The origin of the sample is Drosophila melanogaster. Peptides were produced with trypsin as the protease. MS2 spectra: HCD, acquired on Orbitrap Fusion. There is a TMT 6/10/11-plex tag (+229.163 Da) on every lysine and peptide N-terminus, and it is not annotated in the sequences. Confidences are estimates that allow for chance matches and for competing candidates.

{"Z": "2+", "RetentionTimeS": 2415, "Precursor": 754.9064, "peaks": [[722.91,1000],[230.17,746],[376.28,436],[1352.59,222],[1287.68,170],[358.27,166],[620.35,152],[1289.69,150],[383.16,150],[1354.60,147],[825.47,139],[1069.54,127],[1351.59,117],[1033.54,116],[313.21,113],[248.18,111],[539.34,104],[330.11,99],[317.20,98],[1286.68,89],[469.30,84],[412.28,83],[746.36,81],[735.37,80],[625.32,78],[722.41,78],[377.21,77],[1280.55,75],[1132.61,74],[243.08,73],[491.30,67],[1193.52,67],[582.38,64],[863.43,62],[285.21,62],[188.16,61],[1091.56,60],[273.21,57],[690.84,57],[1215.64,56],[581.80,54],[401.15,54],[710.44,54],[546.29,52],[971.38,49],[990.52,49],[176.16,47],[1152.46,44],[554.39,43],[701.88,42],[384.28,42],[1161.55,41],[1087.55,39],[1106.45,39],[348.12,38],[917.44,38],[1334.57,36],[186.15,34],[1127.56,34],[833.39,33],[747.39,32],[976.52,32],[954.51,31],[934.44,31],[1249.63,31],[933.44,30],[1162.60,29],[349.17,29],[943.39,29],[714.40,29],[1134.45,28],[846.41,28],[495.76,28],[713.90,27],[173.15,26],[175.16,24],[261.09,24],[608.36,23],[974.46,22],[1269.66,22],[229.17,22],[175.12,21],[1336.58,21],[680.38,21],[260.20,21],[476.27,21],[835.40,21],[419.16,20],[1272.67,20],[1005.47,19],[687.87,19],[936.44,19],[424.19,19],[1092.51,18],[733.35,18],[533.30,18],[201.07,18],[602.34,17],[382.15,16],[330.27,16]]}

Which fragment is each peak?
376.28 -> y1+ +K, 491.30 -> y2+ +D, 620.35 -> y3+ +E, 735.37 -> y4+ +D, 863.43 -> y5+ +Q, 976.52 -> y6+ +L, 1033.54 -> y7+ +G, 1132.61 -> y8+ +V, 377.21 -> b1+ +M[Oxidation], 476.27 -> b2+ +V, 533.30 -> b3+ +G, 358.27 -> y1-H2O+, 602.34 -> y3-H2O+, 846.41 -> y5-NH3+, 412.28 -> b2-CH4SO+, 469.30 -> b3-CH4SO+, 582.38 -> b4-CH4SO+, 710.44 -> b5-CH4SO+, 825.47 -> b6-CH4SO+, 954.51 -> b7-CH4SO+, 1069.54 -> b8-CH4SO+, 722.91 -> parent-CH4SO++, 230.17 -> tag ion

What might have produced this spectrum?
M[Oxidation]VGLQDEDK
P(correct): 99%
Competing matches: nothing close